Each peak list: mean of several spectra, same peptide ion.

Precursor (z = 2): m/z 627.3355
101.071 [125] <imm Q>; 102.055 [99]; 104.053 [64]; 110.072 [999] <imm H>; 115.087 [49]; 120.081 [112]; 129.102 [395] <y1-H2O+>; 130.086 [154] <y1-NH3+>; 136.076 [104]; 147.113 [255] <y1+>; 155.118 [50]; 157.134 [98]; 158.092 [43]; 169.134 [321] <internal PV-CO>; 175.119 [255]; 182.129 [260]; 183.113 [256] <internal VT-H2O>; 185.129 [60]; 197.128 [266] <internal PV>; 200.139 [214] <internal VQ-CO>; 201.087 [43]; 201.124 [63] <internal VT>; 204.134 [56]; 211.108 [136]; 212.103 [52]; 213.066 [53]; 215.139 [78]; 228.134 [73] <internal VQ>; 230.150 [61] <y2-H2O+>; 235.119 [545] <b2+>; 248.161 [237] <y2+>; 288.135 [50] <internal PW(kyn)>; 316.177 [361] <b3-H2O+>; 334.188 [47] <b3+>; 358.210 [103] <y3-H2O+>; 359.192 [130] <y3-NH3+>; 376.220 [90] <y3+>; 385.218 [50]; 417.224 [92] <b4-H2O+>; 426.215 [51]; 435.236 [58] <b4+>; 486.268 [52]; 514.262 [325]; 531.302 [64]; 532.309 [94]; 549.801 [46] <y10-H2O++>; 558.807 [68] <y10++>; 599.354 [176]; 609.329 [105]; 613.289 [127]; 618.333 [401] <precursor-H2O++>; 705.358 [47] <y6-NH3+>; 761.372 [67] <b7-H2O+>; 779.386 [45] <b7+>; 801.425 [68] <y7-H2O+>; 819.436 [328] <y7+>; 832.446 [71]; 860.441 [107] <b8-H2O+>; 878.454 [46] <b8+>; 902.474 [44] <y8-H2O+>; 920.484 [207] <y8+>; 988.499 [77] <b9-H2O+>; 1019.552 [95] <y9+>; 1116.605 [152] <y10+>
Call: HPVTPW(kyn)GVQTK
Assignment confidence: confident
Runners-up: nothing close
Mods: oxidation to kynurenine on W6; Calculated monoisotopic mass: 1252.6564 Da; Explained intensity: 71%; Cleavages seen: 8 of 10; Taxon: Escherichia coli; Order not shown by the fragments: P5-G7

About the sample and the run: Species: Escherichia coli. Fragmentation | HCD.